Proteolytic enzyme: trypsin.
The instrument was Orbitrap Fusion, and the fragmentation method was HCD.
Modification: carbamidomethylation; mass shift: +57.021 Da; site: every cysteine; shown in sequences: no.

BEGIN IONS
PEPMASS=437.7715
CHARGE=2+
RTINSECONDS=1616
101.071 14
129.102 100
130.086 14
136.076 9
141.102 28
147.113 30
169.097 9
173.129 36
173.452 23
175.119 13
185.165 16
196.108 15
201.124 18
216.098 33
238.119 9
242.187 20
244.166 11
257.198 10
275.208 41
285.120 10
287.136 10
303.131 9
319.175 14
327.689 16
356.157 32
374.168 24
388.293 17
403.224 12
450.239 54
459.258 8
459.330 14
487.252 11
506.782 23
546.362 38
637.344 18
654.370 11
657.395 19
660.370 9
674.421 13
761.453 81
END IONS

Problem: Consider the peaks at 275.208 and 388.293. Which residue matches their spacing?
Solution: The observed gap, 113.085, agrees with the residue mass of leucine or isoleucine (L/I), 113.084.

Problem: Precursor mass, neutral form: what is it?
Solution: Evaluating 2 × (m/z − 1.00728) gives 873.528 Da.

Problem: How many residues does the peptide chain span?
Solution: Length: 8 residues.

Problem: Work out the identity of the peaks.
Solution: {"147.113": "y1 +K", "275.208": "y2 +K", "388.293": "y3 +L", "459.330": "y4 +A", "546.362": "y5 +S", "674.421": "y6 +Q", "761.453": "y7 +S", "201.124": "b2 +IS", "487.252": "b5 +QSA", "129.102": "y1-H2O", "130.086": "y1-NH3", "257.198": "y2-H2O", "657.395": "y6-NH3", "173.129": "a2", "459.258": "a5", "285.120": "int. SQS-H2O", "287.136": "int. QSA", "303.131": "int. SQS", "374.168": "int. SQSA", "101.071": "Q immonium"}

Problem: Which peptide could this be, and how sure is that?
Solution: ISQSALKK
Probability correct: 99%

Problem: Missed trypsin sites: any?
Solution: Cleavage did not occur after K7; the total is 1.

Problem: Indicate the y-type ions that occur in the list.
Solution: y1, y2, y3, y4, y5, y6 and y7.

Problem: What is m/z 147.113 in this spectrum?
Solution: The identity of the m/z 147.113 peak is y1: the last residue (K), charge 1+.